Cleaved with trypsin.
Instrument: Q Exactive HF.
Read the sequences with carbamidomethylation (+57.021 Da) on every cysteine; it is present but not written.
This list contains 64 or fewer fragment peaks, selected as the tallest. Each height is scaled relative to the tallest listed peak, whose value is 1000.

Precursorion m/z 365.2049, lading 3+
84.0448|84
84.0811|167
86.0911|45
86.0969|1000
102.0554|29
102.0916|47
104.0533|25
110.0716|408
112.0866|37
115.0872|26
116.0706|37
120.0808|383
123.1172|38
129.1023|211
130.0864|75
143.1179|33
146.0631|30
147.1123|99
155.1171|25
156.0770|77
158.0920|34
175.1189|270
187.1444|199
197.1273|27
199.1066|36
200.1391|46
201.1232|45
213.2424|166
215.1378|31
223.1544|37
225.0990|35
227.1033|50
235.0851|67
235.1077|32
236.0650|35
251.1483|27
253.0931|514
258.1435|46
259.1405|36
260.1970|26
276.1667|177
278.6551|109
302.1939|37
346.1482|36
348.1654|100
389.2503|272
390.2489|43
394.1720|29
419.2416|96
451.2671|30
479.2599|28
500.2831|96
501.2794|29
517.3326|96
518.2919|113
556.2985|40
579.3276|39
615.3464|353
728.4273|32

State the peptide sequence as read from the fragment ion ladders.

Precursor neutral mass is 1092.593 Da (m/z 365.2049, charge state 3+).

y-ion ladder, read starting at the C-terminus, from H2O plus a proton (19.018):
y1 175.1189: +156.1011 = R
y2 276.1667: +101.0478 = T
y3 389.2503: +113.0836 = L/I
y4 518.2919: +129.0416 = E
y5 615.3464: +97.0545 = P
y6 728.4273: +113.0809 = L/I
Gap between the last y ion and the whole peptide (MH+): 365.17 = residues left unassigned

Sequence with mass gaps: [gap 365.17]LPELTR. Mass does not tell L from I, so L stands for either.

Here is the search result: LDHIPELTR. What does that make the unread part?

- LDH: calculated 365.170, observed 365.17
Calculated mass 1092.593 Da; observed 1092.593 Da.

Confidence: 99%
Fragment matches: 84.0448 (E-H2O immonium), 86.0969 (L/I immonium), 102.0554 (E immonium), 110.0716 (H immonium), 112.0866 (R-NH3 immonium), 158.0920 (y1-NH3), 175.1189 (y1), 187.1444 (internal LT-CO), 197.1273 (internal LT-H2O), 199.1066 (internal PE-CO), 201.1232 (a2), 215.1378 (internal LT), 223.1544 (internal HI-CO), 225.0990 (internal DH-CO), 227.1033 (internal PE), 251.1483 (internal HI), 253.0931 (internal DH), 259.1405 (y2-NH3), 276.1667 (y2), 348.1654 (b3-H2O), 389.2503 (y3), 451.2671 (a4), 479.2599 (b4), 500.2831 (y4-H2O), 518.2919 (y4), 615.3464 (y5), 728.4273 (y6)